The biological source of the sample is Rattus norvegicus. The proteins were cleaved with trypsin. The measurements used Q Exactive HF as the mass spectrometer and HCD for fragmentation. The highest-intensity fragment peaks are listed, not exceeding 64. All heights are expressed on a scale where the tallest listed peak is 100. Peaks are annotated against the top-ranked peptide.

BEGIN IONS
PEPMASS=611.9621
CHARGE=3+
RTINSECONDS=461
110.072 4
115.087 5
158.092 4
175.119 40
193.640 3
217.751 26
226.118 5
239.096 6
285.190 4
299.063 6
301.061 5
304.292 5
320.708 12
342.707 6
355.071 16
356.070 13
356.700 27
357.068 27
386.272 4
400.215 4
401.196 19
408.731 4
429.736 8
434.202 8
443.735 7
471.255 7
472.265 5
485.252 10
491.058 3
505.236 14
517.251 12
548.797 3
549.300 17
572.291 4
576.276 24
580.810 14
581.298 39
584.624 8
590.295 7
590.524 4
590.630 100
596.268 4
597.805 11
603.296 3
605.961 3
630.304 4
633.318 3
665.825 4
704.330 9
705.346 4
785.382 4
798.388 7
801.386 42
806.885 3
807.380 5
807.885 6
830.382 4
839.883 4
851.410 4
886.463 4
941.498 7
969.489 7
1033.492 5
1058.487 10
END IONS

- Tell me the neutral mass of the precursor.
  1832.864 Da, the result of (m/z minus 1.00728) times 3.

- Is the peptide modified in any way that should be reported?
  Yes, this peptide carries a TMT 6/10/11-plex tag on the N-terminus and oxidation on M7.

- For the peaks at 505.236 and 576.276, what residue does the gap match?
  The spacing of 71.040 matches alanine (A), whose residue mass is 71.037.

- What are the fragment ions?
  590.630  precursor-CH4SO+++
801.386  y8+
175.119  y1+
356.700  b4++
576.276  y6+
401.196  y8++
505.236  y5+
517.251  b7++
1058.487  y11-CH4SO+
704.330  y7+
434.202  y4+
443.735  b6++
1033.492  b7+
886.463  b6+
386.272  b1+
400.215  b5++
158.092  y1-NH3+
830.382  b14++
193.640  b1++
605.961  precursor-H2O+++

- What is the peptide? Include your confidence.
  [TMT6plex]-RPNDSSM[Oxidation]PQAASGDR (0.99)

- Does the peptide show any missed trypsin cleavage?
  No site was missed.

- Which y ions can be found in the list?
  y1, y4, y5, y6, y7 and y8.